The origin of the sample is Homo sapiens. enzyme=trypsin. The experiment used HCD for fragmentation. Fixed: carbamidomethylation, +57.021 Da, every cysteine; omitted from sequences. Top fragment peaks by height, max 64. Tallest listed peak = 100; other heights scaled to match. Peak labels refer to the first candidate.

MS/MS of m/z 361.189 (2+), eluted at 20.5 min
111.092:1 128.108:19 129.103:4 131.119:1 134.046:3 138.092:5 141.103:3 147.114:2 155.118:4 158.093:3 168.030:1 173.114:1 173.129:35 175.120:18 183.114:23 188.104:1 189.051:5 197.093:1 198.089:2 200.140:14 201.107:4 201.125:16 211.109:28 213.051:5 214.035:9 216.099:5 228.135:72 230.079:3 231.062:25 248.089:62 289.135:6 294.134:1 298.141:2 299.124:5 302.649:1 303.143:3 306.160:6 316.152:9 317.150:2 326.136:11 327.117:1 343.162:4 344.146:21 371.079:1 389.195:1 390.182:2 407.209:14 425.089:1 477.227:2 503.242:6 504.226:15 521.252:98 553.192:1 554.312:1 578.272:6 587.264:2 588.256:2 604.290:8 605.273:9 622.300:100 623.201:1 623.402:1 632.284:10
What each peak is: 175.120 is y1, 306.160 is y2, 407.209 is y3, 521.252 is y4, 622.300 is y5, 201.125 is b2, 158.093 is y1-17, 289.135 is y2-17, 389.195 is y3-18, 390.182 is y3-17, 503.242 is y4-18, 504.226 is y4-17, 604.290 is y5-18, 605.273 is y5-17, 302.649 is y5-18(2+), 303.143 is y5-17(2+), 183.114 is b2-18, 298.141 is b3-17, 173.129 is a2, 188.104 is int(TN-28), 198.089 is int(TN-18), 216.099 is int(TN), 317.150 is int(TNT)
Proposed peptides:
1) VTNTMR, 99%
Calculated mass: 720.3589 Da | Explained intensity: 52% | Bonds covered: 5 of 5 | Protein: Inositol polyphosphate 5-phosphatase OCRL (OCRL, Q01968) | Protein positions: 202-207 | Protein's organism: Homo sapiens | Measured neutral mass: 720.363 Da | Order not fixed by the main ion series: none